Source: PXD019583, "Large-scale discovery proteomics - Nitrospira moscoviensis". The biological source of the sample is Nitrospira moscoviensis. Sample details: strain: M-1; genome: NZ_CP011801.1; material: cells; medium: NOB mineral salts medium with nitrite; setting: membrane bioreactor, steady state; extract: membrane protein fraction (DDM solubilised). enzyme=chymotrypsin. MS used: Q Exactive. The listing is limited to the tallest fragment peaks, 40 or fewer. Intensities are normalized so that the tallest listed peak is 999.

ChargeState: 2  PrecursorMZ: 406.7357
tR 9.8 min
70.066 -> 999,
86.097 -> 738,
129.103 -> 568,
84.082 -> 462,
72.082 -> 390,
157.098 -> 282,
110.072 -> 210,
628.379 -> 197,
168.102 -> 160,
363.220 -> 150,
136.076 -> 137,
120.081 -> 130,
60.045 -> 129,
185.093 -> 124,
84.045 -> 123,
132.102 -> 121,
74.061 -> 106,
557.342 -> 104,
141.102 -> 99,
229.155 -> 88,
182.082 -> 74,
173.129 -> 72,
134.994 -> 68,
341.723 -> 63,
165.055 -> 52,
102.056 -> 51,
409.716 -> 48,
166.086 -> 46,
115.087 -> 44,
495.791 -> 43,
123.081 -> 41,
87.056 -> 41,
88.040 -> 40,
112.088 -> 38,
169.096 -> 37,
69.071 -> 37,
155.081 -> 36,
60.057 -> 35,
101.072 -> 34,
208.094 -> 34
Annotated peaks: 132.10 [y1], 229.16 [y2], 557.34 [y5], 628.38 [y6], 363.22 [y7(2+)], 185.09 [b2], 60.05 [a1], 157.10 [a2], 141.10 [int. PA-CO], 169.10 [int. PA], 70.07 [imm P], 74.06 [imm T], 86.10 [imm L/I], 112.09 [imm R-NH3]
Putative IDs:
  SPAARTPL: 99%
Modifications: none
Formula: C35H61N11O11
Error: +2.0 ppm
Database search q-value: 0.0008
Taxon: Nitrospira moscoviensis